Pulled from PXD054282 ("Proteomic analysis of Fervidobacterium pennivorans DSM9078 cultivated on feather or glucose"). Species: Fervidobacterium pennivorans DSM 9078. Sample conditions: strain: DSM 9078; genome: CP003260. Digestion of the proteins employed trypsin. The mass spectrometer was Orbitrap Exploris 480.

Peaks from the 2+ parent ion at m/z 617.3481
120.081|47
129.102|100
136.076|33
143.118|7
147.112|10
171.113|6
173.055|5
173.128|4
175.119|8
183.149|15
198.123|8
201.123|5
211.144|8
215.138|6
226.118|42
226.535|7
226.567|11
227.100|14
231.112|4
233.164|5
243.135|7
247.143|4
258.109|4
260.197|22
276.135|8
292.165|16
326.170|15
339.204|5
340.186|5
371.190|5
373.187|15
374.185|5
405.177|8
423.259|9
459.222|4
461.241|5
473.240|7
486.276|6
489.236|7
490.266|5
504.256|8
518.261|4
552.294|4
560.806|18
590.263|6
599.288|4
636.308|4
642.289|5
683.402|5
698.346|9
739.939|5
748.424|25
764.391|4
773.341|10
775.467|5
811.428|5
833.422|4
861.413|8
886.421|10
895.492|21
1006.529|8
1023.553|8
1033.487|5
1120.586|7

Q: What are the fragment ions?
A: 260.197: y2+; 423.259: y3+; 748.424: y6+; 895.492: y7+; 1023.553: y8+; 560.806: y9++; 211.144: b2+; 339.204: b3+; 486.276: b4+; 811.428: b7+; 1006.529: y8-NH3+; 552.294: y9-NH3++; 183.149: a2+; 326.170: internal PEV; 373.187: internal PQF; 473.240: internal FPEV; 489.236: internal PEVY; 698.346: internal PQFPEV; 120.081: F immonium; 136.076: Y immonium

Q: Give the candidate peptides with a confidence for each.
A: LPQFPEVYKL
Match confidence: 99%

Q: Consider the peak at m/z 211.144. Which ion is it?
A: The annotation at m/z 211.144 is b2+, which stands for the first 2 residues (LP), charge 1+.